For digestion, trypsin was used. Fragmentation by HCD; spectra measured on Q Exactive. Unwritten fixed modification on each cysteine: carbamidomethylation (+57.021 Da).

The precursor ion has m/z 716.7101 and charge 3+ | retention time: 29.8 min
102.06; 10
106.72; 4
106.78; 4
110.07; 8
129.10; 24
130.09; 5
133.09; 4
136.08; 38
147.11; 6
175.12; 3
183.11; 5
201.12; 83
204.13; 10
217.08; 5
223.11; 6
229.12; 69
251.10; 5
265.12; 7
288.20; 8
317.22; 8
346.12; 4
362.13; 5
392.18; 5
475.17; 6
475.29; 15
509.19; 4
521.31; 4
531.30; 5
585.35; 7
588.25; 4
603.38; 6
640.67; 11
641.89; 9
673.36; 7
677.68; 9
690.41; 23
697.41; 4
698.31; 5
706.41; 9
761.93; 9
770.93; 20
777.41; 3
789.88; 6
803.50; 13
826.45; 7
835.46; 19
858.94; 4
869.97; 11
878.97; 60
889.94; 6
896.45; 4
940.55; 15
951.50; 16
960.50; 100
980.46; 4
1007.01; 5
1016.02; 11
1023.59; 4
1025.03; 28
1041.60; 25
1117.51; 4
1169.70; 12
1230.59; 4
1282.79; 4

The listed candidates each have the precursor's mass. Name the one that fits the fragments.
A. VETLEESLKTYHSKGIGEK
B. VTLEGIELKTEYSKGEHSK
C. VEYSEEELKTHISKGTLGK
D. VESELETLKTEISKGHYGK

C, which is VEYSEEELKTHISKGTLGK.

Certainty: very high
Interpreted peaks:
147.11  y1
204.13  y2
317.22  y3
475.29  y5
603.38  y6
690.41  y7
803.50  y8
940.55  y9
1041.60  y10
521.31  y10 2+
1169.70  y11
585.35  y11 2+
641.89  y12 2+
706.41  y13 2+
770.93  y14 2+
835.46  y15 2+
878.97  y16 2+
960.50  y17 2+
640.67  y17 3+
1025.03  y18 2+
229.12  b2
392.18  b3
129.10  y1-H2O
130.09  y1-NH3
1023.59  y10-H2O
697.41  y13-H2O 2+
761.93  y14-H2O 2+
826.45  y15-H2O 2+
869.97  y16-H2O 2+
951.50  y17-H2O 2+
1016.02  y18-H2O 2+
201.12  a2
217.08  internal-SE
223.11  internal-YS-CO
251.10  internal-YS
346.12  internal-SEE
475.17  internal-SEEE
509.19  internal-EYSE
102.06  imm(E)
110.07  imm(H)
136.08  imm(Y)